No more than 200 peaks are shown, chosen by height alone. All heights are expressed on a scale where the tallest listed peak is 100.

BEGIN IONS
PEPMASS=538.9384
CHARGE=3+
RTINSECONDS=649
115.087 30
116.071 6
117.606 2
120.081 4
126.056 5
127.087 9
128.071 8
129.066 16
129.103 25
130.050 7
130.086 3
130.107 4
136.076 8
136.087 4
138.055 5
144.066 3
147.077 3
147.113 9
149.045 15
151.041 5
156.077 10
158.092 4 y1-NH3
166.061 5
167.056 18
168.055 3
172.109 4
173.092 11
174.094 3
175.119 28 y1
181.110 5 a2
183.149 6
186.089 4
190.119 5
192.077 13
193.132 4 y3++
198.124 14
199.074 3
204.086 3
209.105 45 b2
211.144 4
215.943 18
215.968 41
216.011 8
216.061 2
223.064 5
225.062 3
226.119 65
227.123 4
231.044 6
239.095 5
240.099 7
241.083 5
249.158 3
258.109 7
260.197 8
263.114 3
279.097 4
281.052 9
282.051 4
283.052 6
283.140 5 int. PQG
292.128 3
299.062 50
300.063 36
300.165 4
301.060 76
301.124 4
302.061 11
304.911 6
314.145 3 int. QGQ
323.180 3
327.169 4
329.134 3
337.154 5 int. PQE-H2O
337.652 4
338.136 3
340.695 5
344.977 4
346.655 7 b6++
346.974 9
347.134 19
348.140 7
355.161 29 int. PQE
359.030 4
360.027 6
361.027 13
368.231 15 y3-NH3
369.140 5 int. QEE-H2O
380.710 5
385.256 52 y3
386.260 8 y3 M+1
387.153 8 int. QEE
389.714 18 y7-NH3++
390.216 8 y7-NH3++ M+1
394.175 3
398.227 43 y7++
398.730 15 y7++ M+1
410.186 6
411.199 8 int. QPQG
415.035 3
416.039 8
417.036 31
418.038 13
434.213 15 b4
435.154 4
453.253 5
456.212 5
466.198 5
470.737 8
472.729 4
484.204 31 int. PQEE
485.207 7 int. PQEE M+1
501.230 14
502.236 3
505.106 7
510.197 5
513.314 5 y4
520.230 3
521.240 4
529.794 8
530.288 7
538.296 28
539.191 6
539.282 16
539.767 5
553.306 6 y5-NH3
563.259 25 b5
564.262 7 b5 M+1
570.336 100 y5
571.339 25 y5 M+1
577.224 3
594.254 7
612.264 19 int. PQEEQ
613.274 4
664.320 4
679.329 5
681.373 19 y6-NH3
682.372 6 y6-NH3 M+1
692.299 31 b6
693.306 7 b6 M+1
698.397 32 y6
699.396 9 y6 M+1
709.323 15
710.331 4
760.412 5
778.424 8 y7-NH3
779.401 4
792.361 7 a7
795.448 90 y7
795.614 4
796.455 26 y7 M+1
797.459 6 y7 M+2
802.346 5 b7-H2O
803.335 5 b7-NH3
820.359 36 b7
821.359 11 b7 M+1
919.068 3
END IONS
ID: AHPQEEQPQGQPIR [99%]
Modified residues: none | Elemental formula: C68H107N23O23 | Theoretical neutral mass: 1613.7910 Da | Error: +1.5 ppm | Share of listed intensity explained: 45% | Source protein: Uncharacterized protein (HERILL_LOCUS5467, A0A7R8ULW8) | Species: Hermetia illucens | Measured neutral mass: 1613.793 Da | Stretches of unproven order: A1-H2, P3-Q4, P12-I13

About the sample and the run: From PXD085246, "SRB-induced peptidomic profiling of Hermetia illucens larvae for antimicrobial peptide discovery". Organism: Hermetia illucens. The study looks for antimicrobial peptides that black soldier fly larvae make when challenged with the sulfate-reducing bacterium Desulfovibrio vulgaris. Fifth-instar larvae injected with D. vulgaris were compared with untreated control larvae by peptidomics, and upregulated peptides were screened as antimicrobial candidates. Sample conditions: material: whole larvae; time: fifth-instar larvae, 24 h after challenge; treatment: untreated control; extract: 8 M urea lysate, ultrafiltration filtrate (peptides). No protease step here; the peptides were measured undigested. Setup: Q Exactive HF-X, HCD.